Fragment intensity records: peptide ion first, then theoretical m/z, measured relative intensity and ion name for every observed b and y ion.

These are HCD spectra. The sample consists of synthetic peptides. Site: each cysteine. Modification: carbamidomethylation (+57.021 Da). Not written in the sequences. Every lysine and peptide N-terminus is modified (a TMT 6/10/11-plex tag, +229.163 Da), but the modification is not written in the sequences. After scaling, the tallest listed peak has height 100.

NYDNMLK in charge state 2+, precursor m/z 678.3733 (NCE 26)
344.213:36 = b1
376.276:44 = y1
489.360:17 = y2
507.276:19 = b2
620.400:11 = y3
622.303:99 = b3
734.443:100 = y4
736.346:10 = b4
849.470:15 = y5
867.387:14 = b5
980.471:22 = b6
1012.534:17 = y6

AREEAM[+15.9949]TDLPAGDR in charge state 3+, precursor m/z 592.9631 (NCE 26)
175.119:50 = y1
575.274:100 = b8(2+)
628.341:50 = y6
801.885:50 = b13(2+)

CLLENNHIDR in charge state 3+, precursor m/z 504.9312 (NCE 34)
175.119:60 = y1
270.648:50 = y4(2+)
290.146:31 = y2
327.670:17 = y5(2+)
384.691:17 = y6(2+)
390.201:56 = b1
403.230:71 = y3
449.212:4 = y7(2+)
503.285:100 = b2
540.289:41 = y4
555.782:11 = b7(2+)
562.296:2 = y9(2+)
612.324:2 = b8(2+)
616.369:47 = b3
654.332:16 = y5
669.837:9 = b9(2+)
745.412:34 = b4
768.375:20 = y6
859.455:17 = b5
897.417:12 = y7
973.497:16 = b6
1010.501:3 = y8
1123.585:1 = y9

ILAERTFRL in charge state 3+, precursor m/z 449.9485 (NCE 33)
132.102:13 = y1
288.203:8 = y2
343.254:62 = b1
346.714:62 = y5(2+)
406.763:33 = b5(2+)
435.271:61 = y3
446.754:15 = y7(2+)
456.338:97 = b2
503.296:28 = y8(2+)
527.375:100 = b3
530.821:29 = b7(2+)
536.319:59 = y4
656.418:33 = b4